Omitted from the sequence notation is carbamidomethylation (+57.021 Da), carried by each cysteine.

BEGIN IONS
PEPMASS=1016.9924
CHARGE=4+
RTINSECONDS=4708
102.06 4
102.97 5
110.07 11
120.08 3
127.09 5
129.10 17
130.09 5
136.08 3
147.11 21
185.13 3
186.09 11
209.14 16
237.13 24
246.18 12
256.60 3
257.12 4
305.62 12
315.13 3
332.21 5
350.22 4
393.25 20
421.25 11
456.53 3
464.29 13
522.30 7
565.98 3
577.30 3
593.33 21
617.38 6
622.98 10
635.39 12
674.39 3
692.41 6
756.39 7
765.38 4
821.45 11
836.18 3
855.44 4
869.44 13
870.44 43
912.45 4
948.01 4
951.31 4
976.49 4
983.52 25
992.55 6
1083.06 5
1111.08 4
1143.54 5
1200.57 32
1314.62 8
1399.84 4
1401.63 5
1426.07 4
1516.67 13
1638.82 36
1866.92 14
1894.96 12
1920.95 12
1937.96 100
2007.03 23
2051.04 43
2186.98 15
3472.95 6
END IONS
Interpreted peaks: {"147.11": "y1+ +K", "246.18": "y2+ +V", "393.25": "y3+ +F", "464.29": "y4+ +A", "593.33": "y5+ +E", "756.39": "y6+ +Y", "870.44": "y7+ +N", "983.52": "y8+ +I", "1143.54": "y9+ +C", "1200.57": "y10+ +G", "1314.62": "y11+ +N", "1516.67": "y13+ +DS", "237.13": "b2+ +HV", "350.22": "b3+ +L", "421.25": "b4+ +A", "522.30": "b5+ +T", "635.39": "b6+ +L", "692.41": "b7+ +G", "821.45": "b8+ +E", "992.55": "b9+ +K[Carbamyl]", "1638.82": "b14+", "869.44": "b15++ +V", "1866.92": "b16+ +E", "622.98": "b16+++", "1937.96": "b17+ +A", "2051.04": "b18+ +L", "129.10": "y1-H2O+", "130.09": "y1-NH3+", "332.21": "b3-H2O+", "617.38": "b6-H2O+", "209.14": "a2+", "185.13": "int LA", "186.09": "int GQ", "257.12": "int AGQ", "315.13": "int GQE", "102.06": "imm(E)", "110.07": "imm(H)", "120.08": "imm(F)", "136.08": "imm(Y)"}
Candidate: HVLATLGEK[Carbamyl]MKEEEVEALLAGQEDSNGCINYEAFVK - 85% / none of these - 15%
Mods: carbamylation on K9
Calculated monoisotopic mass: 4063.9507 Da
Source protein: Myosin light chain 1/3, skeletal muscle isoform (Myl1, P05977)
Location: 148-183
Protein's organism: Mus musculus

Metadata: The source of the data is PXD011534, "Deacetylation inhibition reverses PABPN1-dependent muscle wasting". The sample material stems from Mus musculus. The sample: genotype: PABPN1 knockdown (shRNA); extract: acetyl-lysine peptide enrichment. The proteins had been digested by trypsin. The peptides were measured on Q Exactive.